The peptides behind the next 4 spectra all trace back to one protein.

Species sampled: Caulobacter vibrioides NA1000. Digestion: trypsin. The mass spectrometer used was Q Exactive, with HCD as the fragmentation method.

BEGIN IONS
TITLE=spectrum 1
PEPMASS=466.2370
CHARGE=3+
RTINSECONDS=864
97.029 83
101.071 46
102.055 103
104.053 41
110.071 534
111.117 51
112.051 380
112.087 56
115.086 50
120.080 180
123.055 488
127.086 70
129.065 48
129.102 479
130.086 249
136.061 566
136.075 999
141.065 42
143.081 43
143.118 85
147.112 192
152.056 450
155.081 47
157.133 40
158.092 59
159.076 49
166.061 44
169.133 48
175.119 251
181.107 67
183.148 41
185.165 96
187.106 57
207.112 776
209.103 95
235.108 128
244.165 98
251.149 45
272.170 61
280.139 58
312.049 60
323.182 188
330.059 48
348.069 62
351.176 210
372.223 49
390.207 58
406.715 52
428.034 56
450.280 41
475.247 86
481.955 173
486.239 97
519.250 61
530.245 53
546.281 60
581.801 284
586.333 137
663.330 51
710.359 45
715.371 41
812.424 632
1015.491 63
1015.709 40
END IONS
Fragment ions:
y1 +R: 175.12
y6: 586.33
y7 +E: 715.37
y8 +P: 812.42
y8^2: 406.72
y9^2 +H: 475.25
y11^2 +AA: 546.28
y12^2 +A: 581.80
y13^2 +Y: 663.33
b2 +AY: 235.11
y1-NH3: 158.09
a2: 207.11
int(AA-CO): 115.09
int(GP-CO): 127.09
int(AA): 143.08
int(GP): 155.08
int(AH-CO): 181.11
int(AH): 209.10
int(AAH): 280.14
int(AAAH): 351.18
imm. E: 102.06
imm. H: 110.07
imm. R-NH3: 112.09
imm. Y: 136.08
Best candidate: AYAAAHPEGPISGR
Match confidence: firm

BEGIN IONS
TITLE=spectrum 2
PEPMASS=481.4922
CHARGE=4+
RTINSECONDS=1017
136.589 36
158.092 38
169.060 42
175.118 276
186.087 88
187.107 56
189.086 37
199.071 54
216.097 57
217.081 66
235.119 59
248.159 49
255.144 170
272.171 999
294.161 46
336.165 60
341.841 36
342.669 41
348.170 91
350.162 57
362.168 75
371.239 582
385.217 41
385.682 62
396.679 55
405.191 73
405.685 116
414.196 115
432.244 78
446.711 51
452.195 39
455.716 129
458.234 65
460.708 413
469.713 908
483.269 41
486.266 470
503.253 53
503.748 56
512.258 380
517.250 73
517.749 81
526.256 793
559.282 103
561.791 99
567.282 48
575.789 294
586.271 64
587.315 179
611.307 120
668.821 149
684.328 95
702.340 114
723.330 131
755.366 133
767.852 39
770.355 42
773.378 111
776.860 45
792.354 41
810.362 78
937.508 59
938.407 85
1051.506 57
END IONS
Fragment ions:
y1 +R: 175.12
y2 +P: 272.17
y2^2: 136.59
y3 +V: 371.24
y4 +D: 486.27
y5 +T: 587.32
y5^2: 294.16
y6 +D: 702.34
y7 +A: 773.38
b4: 586.27
b5 +H: 723.33
b5^2: 362.17
b6 +S: 810.36
b6^2: 405.69
b7^2 +Q: 469.71
b8 +I: 1051.51
b8^2: 526.26
b9^2 +V: 575.79
b10^2 +A: 611.31
b11^2 +D: 668.82
b13^2 +TD: 776.86
y1-NH3: 158.09
y2-NH3: 255.14
y6-H2O: 684.33
y6-H2O^2: 342.67
y7-H2O: 755.37
b6-H2O: 792.35
b6-H2O^2: 396.68
b7-H2O^2: 460.71
b8-H2O^2: 517.25
b9-NH3^2: 567.28
b13-H2O^2: 767.85
int(DT-CO): 189.09
int(DT-H2O): 199.07
int(SQ): 216.10
int(DT): 217.08
b8-H2O^2 iso1: 517.75
Best candidate: WRNEHSQIVADTDVPR
Match confidence: firm

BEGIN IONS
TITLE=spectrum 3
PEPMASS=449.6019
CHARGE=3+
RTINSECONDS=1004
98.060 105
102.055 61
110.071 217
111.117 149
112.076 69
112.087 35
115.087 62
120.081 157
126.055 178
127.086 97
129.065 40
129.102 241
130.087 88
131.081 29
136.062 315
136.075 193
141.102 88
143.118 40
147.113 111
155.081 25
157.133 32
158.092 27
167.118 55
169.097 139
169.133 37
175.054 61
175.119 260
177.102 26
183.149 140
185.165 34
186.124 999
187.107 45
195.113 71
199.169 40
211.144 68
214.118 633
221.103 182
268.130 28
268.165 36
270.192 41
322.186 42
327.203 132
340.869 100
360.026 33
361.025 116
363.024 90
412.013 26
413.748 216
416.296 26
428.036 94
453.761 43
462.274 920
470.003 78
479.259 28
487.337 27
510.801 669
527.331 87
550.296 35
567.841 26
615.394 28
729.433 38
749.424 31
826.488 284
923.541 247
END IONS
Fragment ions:
y1 +R: 175.12
y3 +LK: 416.30
y4 +A: 487.34
y5 +Q: 615.39
y6 +N: 729.43
y7 +P: 826.49
y7^2: 413.75
y8 +P: 923.54
y8^2: 462.27
y9^2 +P: 510.80
y9^3: 340.87
b2 +NV: 214.12
b3 +I: 327.20
y1-NH3: 158.09
y8-NH3^2: 453.76
a2: 186.12
int(PP-CO): 167.12
int(IP-CO): 183.15
int(PP): 195.11
int(IP): 211.14
imm. R-NH3: 112.09
Best candidate: NVIPPPNQALKR
Match confidence: firm

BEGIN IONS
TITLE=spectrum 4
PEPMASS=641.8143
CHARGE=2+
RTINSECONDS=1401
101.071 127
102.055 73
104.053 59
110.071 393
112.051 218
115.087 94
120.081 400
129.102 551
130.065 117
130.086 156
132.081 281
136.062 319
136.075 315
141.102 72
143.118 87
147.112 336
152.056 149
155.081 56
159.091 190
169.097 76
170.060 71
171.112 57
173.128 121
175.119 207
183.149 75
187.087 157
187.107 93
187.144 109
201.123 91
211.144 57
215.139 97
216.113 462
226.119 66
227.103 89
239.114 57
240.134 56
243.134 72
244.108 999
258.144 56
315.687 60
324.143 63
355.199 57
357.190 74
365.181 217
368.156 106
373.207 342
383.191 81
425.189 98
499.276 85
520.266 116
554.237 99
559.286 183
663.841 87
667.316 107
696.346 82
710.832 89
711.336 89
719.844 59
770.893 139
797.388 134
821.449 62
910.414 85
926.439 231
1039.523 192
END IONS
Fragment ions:
y1 +K: 147.11
y3 +PE: 373.21
y4 +W: 559.29
y5 +H: 696.35
y6 +T: 797.39
y7 +E: 926.44
y8 +I: 1039.52
y8^2: 520.27
b2 +GW: 244.11
b3 +I: 357.19
b7: 910.41
y1-H2O: 129.10
y1-NH3: 130.09
y2-H2O: 258.14
y3-H2O: 355.20
a2: 216.11
int(IE-CO): 215.14
int(PE): 227.10
int(TH): 239.11
int(IE): 243.13
int(HW): 324.14
int(ETH): 368.16
int(THW): 425.19
int(ETHW): 554.24
imm. E: 102.06
imm. H: 110.07
imm. W: 159.09
Best candidate: GWIETHWPEK
Match confidence: firm

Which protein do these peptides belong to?
Metal-dependent hydrolase (CCNA_00695, A0A0H3C7L1).

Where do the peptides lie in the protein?
AYAAAHPEGPISGR (115-128), GWIETHWPEK (129-138), NVIPPPNQALKR (211-222), WRNEHSQIVADTDVPR (375-390).

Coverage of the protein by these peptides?
Covered residues: 52/544 (10%).